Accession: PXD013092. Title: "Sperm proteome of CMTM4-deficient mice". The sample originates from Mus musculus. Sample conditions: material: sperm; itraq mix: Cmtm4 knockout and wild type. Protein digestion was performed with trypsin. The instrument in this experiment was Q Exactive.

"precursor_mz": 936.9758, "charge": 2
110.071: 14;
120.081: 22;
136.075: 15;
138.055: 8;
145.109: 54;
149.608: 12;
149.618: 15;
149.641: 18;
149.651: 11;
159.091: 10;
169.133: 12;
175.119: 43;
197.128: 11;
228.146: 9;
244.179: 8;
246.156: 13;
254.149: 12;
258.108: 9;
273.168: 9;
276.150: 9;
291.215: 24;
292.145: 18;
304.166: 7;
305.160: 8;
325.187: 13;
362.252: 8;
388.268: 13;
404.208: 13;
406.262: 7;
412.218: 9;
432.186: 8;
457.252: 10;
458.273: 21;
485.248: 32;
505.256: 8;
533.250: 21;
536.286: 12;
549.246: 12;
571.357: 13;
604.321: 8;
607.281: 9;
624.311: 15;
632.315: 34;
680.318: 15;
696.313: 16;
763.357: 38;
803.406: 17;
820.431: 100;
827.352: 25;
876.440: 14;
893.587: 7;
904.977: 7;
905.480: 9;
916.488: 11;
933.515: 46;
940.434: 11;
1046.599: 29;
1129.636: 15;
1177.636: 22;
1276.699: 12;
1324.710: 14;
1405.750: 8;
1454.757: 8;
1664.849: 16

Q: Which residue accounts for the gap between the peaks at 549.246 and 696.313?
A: Difference 147.067, in line with phenylalanine (F) (residue mass 147.068).

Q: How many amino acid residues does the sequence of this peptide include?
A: Length: 15 residues.

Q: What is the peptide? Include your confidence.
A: (+144.10)-M(+15.99)QEFMILPVGASSFR, probability 85%; or (+144.10)-MQEFM(+15.99)ILPVGASSFR, probability 10%

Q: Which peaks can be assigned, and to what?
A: 175.12: y1; 624.31: y6; 820.43: y8; 933.52: y9; 1046.60: y10; 1177.64: y11; 1324.71: y12; 292.15: b1; 549.25: b3; 696.31: b4; 827.35: b5; 940.43: b6; 305.16: y2-17; 607.28: y6-17; 803.41: y8-17; 916.49: y9-17; 485.25: b3-64; 632.32: b4-64; 763.36: b5-64; 876.44: b6-64; 904.98: parent-64(2+); 254.15: int(PVG); 325.19: int(PVGA); 412.22: int(PVGAS); 120.08: Imm-F; 145.11: tag ion; 905.48: parent-64(2+) isotope

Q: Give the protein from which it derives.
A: Alpha-enolase (Eno1, P17182), residues 165 to 179; it is shared, with other genes numbering 1.